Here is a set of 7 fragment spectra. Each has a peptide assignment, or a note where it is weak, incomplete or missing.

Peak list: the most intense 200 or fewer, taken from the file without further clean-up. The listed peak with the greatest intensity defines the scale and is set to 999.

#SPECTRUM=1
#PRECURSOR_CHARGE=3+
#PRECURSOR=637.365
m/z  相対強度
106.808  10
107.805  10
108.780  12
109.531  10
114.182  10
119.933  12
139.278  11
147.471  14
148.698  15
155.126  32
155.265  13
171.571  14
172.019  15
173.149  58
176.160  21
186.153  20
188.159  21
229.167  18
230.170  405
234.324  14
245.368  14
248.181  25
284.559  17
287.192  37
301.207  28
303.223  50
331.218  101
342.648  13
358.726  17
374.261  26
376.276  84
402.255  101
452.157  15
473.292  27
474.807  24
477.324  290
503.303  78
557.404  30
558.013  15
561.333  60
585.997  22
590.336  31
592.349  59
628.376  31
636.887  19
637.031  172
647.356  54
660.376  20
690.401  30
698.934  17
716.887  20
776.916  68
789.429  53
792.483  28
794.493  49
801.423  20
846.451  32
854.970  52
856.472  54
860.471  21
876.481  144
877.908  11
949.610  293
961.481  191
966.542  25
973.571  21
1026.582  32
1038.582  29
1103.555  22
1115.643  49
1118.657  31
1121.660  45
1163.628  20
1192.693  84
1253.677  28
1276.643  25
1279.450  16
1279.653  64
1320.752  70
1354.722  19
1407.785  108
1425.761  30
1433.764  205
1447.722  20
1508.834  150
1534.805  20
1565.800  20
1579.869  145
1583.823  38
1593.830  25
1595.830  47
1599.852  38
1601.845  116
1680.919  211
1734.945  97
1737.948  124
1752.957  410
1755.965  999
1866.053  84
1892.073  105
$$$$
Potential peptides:
- [TMT6plex]-TATSGAAGDK[TMT6plex]DTK[TMT6plex], almost certain, 99%
Mods: a TMT 6/10/11-plex tag on the N-terminus, a TMT 6/10/11-plex tag on K10 and a TMT 6/10/11-plex tag on K13 | Taxon: Canis lupus | Measured neutral mass: 1909.073 Da
Assigned peaks: 230.170 intact tag; 303.223 a1; 331.218 b1; 374.261 a2; 376.276 y1; 402.255 b2; 477.324 y2; 503.303 b3; 561.333 y6 2+; 590.336 b4; 592.349 y3; 647.356 b5; 789.429 b7; 846.451 b8; 949.610 y4; 961.481 b9; 1121.660 y6; 1192.693 y7; 1320.752 y9; 1407.785 y10; 1433.764 b11; 1508.834 y11; 1534.805 b12; 1579.869 y12

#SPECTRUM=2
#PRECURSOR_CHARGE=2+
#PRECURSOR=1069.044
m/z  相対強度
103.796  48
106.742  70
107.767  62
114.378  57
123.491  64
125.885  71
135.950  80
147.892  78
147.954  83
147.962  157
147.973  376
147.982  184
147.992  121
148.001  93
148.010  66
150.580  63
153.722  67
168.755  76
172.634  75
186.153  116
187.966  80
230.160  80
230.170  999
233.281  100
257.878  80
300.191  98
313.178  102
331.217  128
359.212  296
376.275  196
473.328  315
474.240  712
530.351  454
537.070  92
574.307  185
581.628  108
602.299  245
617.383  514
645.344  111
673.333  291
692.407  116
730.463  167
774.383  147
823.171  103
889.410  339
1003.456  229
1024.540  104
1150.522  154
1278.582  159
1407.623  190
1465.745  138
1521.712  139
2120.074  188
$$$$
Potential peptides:
- [TMT6plex]-EDQATDNFQEISGPK[TMT6plex], almost certain, 99%
Mods: a TMT 6/10/11-plex tag on the N-terminus and a TMT 6/10/11-plex tag on K15 | Taxon: Canis lupus | Measured neutral mass: 2136.073 Da
Assigned peaks: 230.170 intact tag; 331.217 a1; 359.212 b1; 376.275 y1; 473.328 y2; 474.240 b2; 530.351 y3; 574.307 a3; 602.299 b3; 617.383 y4; 645.344 a4; 673.333 b4; 730.463 y5; 774.383 b5; 889.410 b6; 1003.456 b7; 1150.522 b8; 1278.582 b9; 1407.623 b10

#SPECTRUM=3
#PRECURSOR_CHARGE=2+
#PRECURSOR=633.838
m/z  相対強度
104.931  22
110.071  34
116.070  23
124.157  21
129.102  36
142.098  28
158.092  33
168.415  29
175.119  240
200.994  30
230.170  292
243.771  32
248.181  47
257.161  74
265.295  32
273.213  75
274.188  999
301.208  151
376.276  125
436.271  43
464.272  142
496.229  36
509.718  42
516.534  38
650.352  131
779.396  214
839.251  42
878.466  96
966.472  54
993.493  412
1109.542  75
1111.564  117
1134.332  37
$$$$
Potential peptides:
- [TMT6plex]-AYWEVDVR, almost certain, 99%
Mods: a TMT 6/10/11-plex tag on the N-terminus | Measured neutral mass: 1265.661 Da
Assigned peaks: 158.092 y1-NH3; 175.119 y1; 230.170 intact tag; 257.161 y2-NH3; 273.213 a1; 274.188 y2; 301.208 b1; 464.272 b2; 650.352 b3; 779.396 b4; 878.466 b5; 966.472 y7; 993.493 b6

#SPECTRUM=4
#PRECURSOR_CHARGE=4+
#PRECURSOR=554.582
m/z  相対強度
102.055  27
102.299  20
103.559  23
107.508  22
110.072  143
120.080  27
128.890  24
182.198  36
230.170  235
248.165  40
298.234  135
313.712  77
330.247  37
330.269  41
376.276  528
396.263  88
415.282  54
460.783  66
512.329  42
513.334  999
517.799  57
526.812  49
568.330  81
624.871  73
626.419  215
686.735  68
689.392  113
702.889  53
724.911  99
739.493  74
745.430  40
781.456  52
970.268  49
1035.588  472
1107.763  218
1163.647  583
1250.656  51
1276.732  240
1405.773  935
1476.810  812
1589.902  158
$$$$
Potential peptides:
- [TMT6plex]-GFK[TMT6plex]EDQIEALLHK[TMT6plex], almost certain, 99%
Mods: a TMT 6/10/11-plex tag on the N-terminus, a TMT 6/10/11-plex tag on K3 and a TMT 6/10/11-plex tag on K13 | Taxon: Canis lupus | Measured neutral mass: 2214.299 Da
Assigned peaks: 102.055 immonium E; 110.072 immonium H; 120.080 immonium F; 230.170 intact tag; 313.712 y3 2+; 376.276 y1; 396.263 b3 2+; 460.783 b4 2+; 513.334 y2; 626.419 y3; 1035.588 b5; 1163.647 b6; 1276.732 b7; 1405.773 b8; 1476.810 b9; 1589.902 b10

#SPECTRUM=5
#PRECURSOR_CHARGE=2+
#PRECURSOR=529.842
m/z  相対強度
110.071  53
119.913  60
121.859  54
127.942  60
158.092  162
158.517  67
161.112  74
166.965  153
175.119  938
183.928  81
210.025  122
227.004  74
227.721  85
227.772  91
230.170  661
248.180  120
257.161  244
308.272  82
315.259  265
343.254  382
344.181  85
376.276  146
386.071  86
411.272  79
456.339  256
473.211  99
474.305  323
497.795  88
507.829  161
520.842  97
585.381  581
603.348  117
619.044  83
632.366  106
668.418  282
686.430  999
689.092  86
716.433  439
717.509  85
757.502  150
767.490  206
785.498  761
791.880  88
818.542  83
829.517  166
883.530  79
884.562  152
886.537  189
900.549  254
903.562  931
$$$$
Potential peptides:
- [TMT6plex]-LIETVVR, about even, 50%
- [TMT6plex]-LLETVVR, about even, 50%
Leucine and isoleucine cannot be told apart here.
Measured neutral mass: 1057.669 Da
Assigned peaks, assuming the first: 158.092 y1-NH3; 175.119 y1; 230.170 intact tag; 257.161 y2-NH3; 315.259 a1; 343.254 b1; 344.181 int. IET; 456.339 b2; 474.305 y4; 520.842 precursor-H2O 2+; 585.381 b3; 603.348 y5; 668.418 b4-H2O; 686.430 b4; 716.433 y6; 757.502 a5; 767.490 b5-H2O; 785.498 b5; 884.562 b6

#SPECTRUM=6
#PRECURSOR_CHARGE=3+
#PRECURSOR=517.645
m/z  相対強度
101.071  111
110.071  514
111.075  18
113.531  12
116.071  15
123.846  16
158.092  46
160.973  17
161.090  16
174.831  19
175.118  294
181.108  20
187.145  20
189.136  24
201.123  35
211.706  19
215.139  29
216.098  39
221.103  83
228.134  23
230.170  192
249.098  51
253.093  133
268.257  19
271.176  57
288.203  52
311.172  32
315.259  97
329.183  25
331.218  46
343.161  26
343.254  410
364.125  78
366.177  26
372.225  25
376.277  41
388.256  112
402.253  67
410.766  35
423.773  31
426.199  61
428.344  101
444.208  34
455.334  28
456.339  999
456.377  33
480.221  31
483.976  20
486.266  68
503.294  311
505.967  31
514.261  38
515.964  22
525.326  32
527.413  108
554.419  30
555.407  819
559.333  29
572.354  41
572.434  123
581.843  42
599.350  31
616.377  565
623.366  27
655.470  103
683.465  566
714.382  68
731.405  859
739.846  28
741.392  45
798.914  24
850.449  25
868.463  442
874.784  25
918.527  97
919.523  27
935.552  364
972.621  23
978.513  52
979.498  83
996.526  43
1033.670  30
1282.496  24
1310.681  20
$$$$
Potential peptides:
- [TMT6plex]-LLVQHDINTLR, almost certain, 99%
Mods: a TMT 6/10/11-plex tag on the N-terminus | Taxon: Canis lupus | Measured neutral mass: 1549.913 Da
Assigned peaks: 101.071 immonium Q; 110.071 immonium H; 111.075 immonium H isotope; 158.092 y1-NH3; 175.118 y1; 187.145 int. TL-CO; 215.139 int. TL; 216.098 int. NT; 228.134 int. VQ; 230.170 intact tag; 253.093 int. HD; 271.176 y2-NH3; 288.203 y2; 311.172 int. INT-H2O; 315.259 a1; 329.183 int. INT; 343.161 int. DIN; 343.254 b1; 366.177 int. HDI; 372.225 y3-NH3; 402.253 b5-NH3 2+; 410.766 b5 2+; 428.344 a2; 444.208 int. DINT; 456.339 b2; 480.221 int. VQHD; 486.266 y4-NH3; 503.294 y4; 527.413 a3; 555.407 b3; 581.843 b8 2+; 599.350 y5-NH3; 616.377 y5; 623.366 b9-H2O 2+; 655.470 a4; 683.465 b4; 714.382 y6-NH3; 731.405 y6; 850.449 y7-H2O; 868.463 y7; 918.527 b6-NH3; 919.523 b6-NH3 isotope; 935.552 b6; 978.513 y8-H2O; 979.498 y8-NH3; 996.526 y8

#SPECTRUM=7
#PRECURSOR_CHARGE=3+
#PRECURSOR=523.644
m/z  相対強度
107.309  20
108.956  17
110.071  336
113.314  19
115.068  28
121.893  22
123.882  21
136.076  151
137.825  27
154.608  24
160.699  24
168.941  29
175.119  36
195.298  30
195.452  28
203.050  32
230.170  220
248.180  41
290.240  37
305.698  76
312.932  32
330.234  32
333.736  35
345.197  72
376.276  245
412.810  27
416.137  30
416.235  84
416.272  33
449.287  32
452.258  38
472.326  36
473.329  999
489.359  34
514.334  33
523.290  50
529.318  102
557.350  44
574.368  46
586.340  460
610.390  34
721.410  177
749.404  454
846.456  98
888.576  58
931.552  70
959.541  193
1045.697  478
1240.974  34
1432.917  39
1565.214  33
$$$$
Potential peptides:
- [TMT6plex]-DALGYPLHPK[TMT6plex], almost certain, 99%
Mods: a TMT 6/10/11-plex tag on the N-terminus and a TMT 6/10/11-plex tag on K10 | Measured neutral mass: 1567.910 Da
Assigned peaks: 110.071 immonium H; 136.076 immonium Y; 230.170 intact tag; 305.698 y3 2+; 345.197 b1; 376.276 y1; 416.235 b2; 473.329 y2; 529.318 b3; 586.340 b4; 610.390 y3; 721.410 a5; 749.404 b5; 846.456 b6; 931.552 a7; 959.541 b7

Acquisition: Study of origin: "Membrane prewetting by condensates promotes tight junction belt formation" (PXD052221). The sample under study is from Canis lupus familiaris. Digestion: trypsin. Source instrument: Orbitrap Fusion Lumos.